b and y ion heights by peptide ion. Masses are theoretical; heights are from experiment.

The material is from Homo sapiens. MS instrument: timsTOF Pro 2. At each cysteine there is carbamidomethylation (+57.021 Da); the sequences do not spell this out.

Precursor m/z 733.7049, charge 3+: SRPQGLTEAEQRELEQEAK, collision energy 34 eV
370.706|66% "b7²⁺" / 475.251|24% "y4" / 526.273|11% "b5" / 565.794|100% "y9²⁺" / 665.833|65% "y11²⁺" / 677.347|38% "b12²⁺" / 730.355|28% "y12²⁺" / 741.868|10% "b13²⁺" / 780.879|41% "y13²⁺" / 798.410|24% "b14²⁺" /
862.932|46% "b15²⁺" / 869.448|24% "b8" / 926.961|75% "b16²⁺" / 978.487|43% "y17²⁺" / 991.482|64% "b17²⁺" / 1027.001|37% "b18²⁺" / 1069.527|12% "b10"

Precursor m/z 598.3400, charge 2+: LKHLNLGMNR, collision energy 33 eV
242.186|89% "b2" / 289.162|79% "y2" / 379.245|30% "b3" / 477.224|76% "y4" / 492.329|55% "b4" / 590.308|71% "y5" / 704.351|100% "y6" / 719.456|33% "b6" / 817.435|46% "y7" / 954.494|73% "y8" /
1082.589|11% "y9"

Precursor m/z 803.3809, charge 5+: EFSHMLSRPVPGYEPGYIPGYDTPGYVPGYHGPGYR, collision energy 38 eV
492.257|10% "y4" / 501.209|26% "b4" / 502.241|100% "y9²⁺" / 549.278|13% "y5" / 551.775|9% "y10²⁺" / 592.798|13% "b10²⁺" / 632.250|29% "b5" / 641.324|10% "b11²⁺" / 661.817|36% "y12²⁺" / 669.835|24% "b12²⁺" /
686.337|28% "y6" / 710.344|62% "y13²⁺" / 745.334|52% "b6" / 751.366|36% "b13²⁺" / 760.868|9% "y14²⁺" / 815.888|69% "b14²⁺" / 832.366|40% "b7" / 864.414|18% "b15²⁺" / 892.925|54% "b16²⁺" / 899.913|21% "y16²⁺" /
906.422|9% "y8" / 974.457|46% "b17²⁺" / 976.950|47% "y18²⁺" / 988.467|19% "b8" / 1003.474|58% "y9" / 1030.999|51% "b18²⁺" / 1033.492|62% "y19²⁺" / 1079.525|30% "b19²⁺" / 1102.543|9% "y10" / 1184.588|72% "b10" /
1265.606|17% "y11" / 1338.662|28% "b12" / 1419.680|18% "y13" / 1520.728|26% "y14" / 1635.755|38% "y15"

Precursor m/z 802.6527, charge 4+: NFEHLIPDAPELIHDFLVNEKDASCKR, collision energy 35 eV
262.119|98% "b2" / 391.161|81% "b3" / 426.224|17% "b7²⁺" / 432.721|100% "y7²⁺" / 497.243|78% "y8²⁺" / 519.256|87% "b9²⁺" / 528.220|84% "b4" / 550.277|97% "y4" / 554.264|86% "y9²⁺" / 567.783|16% "b10²⁺" /
621.314|47% "y5" / 632.304|47% "b11²⁺" / 641.304|38% "b5" / 688.846|49% "b12²⁺" / 733.875|48% "y12²⁺" / 736.341|11% "y6" / 754.388|54% "b6" / 791.388|11% "y13²⁺" / 859.918|78% "y14²⁺" / 864.436|73% "y7" /
916.460|31% "y15²⁺" / 966.468|67% "b8" / 993.478|84% "y8" / 1037.505|41% "b9" / 1037.523|53% "y17²⁺" / 1051.041|59% "b18²⁺" / 1086.049|32% "y18²⁺" / 1107.521|12% "y9" / 1206.590|61% "y10" / 1227.608|37% "y21²⁺" /
1263.600|66% "b11" / 1284.150|11% "y22²⁺" / 1319.674|11% "y11" / 1376.684|29% "b12" / 1489.769|11% "b13" / 1626.828|70% "b14"